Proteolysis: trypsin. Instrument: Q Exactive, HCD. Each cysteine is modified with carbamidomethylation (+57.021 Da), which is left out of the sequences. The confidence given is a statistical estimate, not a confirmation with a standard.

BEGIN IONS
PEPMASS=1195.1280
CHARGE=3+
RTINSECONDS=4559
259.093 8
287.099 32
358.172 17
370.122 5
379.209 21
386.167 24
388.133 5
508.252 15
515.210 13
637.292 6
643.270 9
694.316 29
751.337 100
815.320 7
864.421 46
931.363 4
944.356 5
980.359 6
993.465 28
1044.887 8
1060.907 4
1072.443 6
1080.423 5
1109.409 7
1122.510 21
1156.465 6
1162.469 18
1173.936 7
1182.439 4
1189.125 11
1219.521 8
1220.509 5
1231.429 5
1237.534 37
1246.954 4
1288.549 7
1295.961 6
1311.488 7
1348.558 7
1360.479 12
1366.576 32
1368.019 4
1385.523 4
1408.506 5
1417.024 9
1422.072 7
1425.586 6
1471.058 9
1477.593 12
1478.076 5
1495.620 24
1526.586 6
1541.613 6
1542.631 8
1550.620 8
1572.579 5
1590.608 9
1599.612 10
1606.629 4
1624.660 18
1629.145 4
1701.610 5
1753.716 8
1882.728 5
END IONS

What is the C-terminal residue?
R = arginine.

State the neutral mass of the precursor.
Neutral mass: 3582.362 Da; formula: (m/z − 1.00728) × 3.

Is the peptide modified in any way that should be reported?
Yes, it carries phosphorylation on S12.

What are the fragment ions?
379.21	y3 +GFR
508.25	y4 +E
637.29	y5 +E
694.32	y6 +G
751.34	y7 +G
864.42	y8 +L
993.47	y9 +E
1122.51	y10 +E
1237.53	y11 +D
1366.58	y12 +E
1495.62	y13 +E
1624.66	y14 +E
1753.72	y15 +E
1882.73	y16 +E
1471.06	y25(2+)
1599.61	y27(2+) +EQ
287.10	b3 +NDG
386.17	b4 +V
515.21	b5 +E
643.27	b6 +Q
815.32	b8 +GD
944.36	b9 +E
1219.52	b11 +KF
1572.58	b14 +S[Phospho]GE
980.36	b17(2+) +EEE
1044.89	b18(2+) +E
1109.41	b19(2+) +E
1173.94	b20(2+) +E
1231.43	b21(2+) +D
1295.96	b22(2+) +E
1360.48	b23(2+) +E
1417.02	b24(2+) +L
1220.51	y11-17
1348.56	y12-18
1422.07	y25-98(2+)
1526.59	y26-17(2+)
1550.62	y27-98(2+)
1590.61	y27-18(2+)
1288.55	b12-98
931.36	b17-98(2+)
1182.44	b21-98(2+)
1311.49	b23-98(2+)
1408.51	b24-17(2+)
358.17	a4
1162.47	p-98(3+)
1189.13	p-18(3+)
259.09	int(EE)
370.12	int(EEE-18)
388.13	int(EEE)

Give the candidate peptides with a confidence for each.
NDGVEQGDEKFS[Phospho]GEEEEEEEDEELGGEEGFR
Estimated confidence: 99%
Next best: none found

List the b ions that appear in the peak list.
b3, b4, b5, b6, b8, b9, b11, b14, b17, b18, b19, b20, b21, b22, b23 and b24.

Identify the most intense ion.
You are looking at y7 at m/z 751.337, which corresponds to the last 7 residues (GGEEGFR), charge 1+.

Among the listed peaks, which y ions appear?
y3, y4, y5, y6, y7, y8, y9, y10, y11, y12, y13, y14, y15, y16, y25 and y27.

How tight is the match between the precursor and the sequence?
Error in ppm: +0.8 (calculated m/z 1195.1270).